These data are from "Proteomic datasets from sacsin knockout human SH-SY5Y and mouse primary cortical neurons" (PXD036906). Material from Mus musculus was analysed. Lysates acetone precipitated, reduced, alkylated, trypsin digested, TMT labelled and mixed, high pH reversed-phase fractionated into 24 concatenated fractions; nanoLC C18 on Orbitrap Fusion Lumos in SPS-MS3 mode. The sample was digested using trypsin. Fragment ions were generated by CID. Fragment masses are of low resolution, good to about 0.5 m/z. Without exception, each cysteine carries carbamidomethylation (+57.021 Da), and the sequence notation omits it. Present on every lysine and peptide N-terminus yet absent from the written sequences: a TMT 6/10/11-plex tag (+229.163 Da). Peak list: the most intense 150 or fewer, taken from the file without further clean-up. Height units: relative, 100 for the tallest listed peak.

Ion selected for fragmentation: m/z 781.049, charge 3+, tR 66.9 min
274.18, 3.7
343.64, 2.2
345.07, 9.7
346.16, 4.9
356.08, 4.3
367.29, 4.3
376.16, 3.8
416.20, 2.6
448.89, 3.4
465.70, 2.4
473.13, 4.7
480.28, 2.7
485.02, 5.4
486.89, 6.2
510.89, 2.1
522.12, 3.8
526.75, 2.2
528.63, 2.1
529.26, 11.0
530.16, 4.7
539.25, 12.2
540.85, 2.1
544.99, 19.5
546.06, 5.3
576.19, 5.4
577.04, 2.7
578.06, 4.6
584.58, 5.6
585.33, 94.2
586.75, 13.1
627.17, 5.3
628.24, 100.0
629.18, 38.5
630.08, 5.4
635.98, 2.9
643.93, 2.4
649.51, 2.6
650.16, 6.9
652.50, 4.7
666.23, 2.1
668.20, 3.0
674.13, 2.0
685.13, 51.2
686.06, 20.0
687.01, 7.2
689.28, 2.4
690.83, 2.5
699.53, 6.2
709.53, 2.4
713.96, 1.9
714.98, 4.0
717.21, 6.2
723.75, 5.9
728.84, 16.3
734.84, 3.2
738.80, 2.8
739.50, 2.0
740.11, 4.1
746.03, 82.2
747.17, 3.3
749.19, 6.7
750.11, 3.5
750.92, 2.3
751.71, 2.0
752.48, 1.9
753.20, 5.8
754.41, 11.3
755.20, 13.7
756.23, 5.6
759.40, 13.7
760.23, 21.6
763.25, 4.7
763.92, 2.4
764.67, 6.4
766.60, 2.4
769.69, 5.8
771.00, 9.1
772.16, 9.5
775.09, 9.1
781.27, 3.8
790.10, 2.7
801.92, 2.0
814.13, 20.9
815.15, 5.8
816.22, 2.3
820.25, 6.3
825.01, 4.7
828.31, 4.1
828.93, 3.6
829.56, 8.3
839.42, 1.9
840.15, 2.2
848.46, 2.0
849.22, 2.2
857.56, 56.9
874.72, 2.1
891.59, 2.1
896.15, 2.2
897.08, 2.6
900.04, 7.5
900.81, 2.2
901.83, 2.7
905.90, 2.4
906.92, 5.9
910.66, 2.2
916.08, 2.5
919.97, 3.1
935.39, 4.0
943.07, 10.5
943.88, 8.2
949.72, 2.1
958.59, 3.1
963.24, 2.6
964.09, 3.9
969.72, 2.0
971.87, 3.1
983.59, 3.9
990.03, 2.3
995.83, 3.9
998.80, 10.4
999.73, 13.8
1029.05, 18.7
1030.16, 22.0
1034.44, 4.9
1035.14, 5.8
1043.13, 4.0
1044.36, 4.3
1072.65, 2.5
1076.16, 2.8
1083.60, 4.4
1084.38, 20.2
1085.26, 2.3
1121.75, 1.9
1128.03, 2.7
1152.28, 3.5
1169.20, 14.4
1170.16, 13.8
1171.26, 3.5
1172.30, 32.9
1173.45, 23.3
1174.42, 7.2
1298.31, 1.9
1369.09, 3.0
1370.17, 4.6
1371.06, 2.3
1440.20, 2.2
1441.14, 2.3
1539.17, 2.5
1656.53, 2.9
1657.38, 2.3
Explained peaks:
  345.07 y_3+ +AVR
  473.13 y_5+ +GA
  685.13 y_7+ +PD
  814.13 y_8+ +E
  943.07 y_9+ +E
  1169.20 y_11+ +PE
  585.33 y_11++
  1298.31 y_12+ +E
  857.56 y_17++
  529.26 b_2+ +WI
  628.24 b_3+ +V
  839.42 b_6+ +PGG
  1172.30 b_9+ +GM[Oxidation]E
  586.75 b_9++
  1656.53 b_13+
  998.80 b_17++
  1084.38 b_19++ +AV
  755.20 b_12-H2O++
  775.09 precursor-H2O+++
  530.16 b_2+ isotope
  629.18 b_3+ isotope
  686.06 y_7+ isotope
  815.15 y_8+ isotope
  1173.45 b_9+ isotope
  1657.38 b_13+ isotope
Best hit: WIVPGGGM[Oxidation]EPEEEPDGAAVR
Estimated confidence: firm
Chemical formula: C99[13C]4H158N25[15N]O34S | Monoisotopic mass: 2340.1259 Da | Matched intensity: 46% | Bonds covered: 11 of 19 | Protein: Diphosphoinositol polyphosphate phosphohydrolase 3-alpha (Nudt10, P0C027) | Observed mass: 2340.125 Da | Order not fixed by the main ion series: W1-I2, P4-G6, G7-M8, P10-E11, P14-D15, G16-A17, A18-V19